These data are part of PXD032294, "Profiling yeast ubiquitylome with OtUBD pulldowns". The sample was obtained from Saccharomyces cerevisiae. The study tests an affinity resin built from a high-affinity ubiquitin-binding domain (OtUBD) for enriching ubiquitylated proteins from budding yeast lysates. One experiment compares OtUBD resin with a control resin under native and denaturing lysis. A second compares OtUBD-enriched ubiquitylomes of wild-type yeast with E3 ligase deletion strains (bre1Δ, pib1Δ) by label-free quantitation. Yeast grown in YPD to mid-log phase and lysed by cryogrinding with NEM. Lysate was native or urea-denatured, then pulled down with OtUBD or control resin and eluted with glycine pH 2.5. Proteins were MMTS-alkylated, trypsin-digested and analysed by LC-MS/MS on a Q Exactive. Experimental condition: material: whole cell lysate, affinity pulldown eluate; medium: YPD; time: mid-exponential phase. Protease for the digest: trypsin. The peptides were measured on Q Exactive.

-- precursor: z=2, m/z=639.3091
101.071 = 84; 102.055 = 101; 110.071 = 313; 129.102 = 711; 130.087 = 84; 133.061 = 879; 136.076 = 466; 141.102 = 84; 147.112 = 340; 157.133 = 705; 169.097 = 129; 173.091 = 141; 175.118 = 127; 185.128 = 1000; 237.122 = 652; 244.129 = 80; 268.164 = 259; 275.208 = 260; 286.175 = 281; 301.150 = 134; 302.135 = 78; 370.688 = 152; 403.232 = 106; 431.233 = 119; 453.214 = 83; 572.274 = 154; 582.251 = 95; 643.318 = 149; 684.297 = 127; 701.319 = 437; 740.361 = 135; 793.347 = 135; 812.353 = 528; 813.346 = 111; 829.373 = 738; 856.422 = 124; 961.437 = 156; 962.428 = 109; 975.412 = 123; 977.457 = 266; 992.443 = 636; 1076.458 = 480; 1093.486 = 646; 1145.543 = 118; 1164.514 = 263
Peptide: IATYQERDPAN
Estimated probability: 99%
Theoretical neutral mass: 1276.6048 Da | Error: -0.9 ppm | Explained intensity: 69% | Backbone bonds with an ion: 8 of 10 | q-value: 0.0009 | Residues whose order the peaks leave open: R7-D8, P9-A10
Assignments: 101.07 = Q immonium | 102.06 = E immonium | 133.06 = y1 | 136.08 = Y immonium | 141.10 = internal PA-CO | 157.13 = a2 | 169.10 = internal PA | 173.09 = internal AT | 185.13 = b2 | 268.16 = b3-H2O | 286.18 = b3 | 301.15 = y3 | 431.23 = b4-H2O | 572.27 = y5 | 684.30 = y6-NH3 | 701.32 = y6 | 812.35 = y7-NH3 | 829.37 = y7 | 975.41 = y8-NH3 | 977.46 = b8 | 992.44 = y8 | 1076.46 = y9-NH3 | 1093.49 = y9 | 1145.54 = b10 | 1164.51 = y10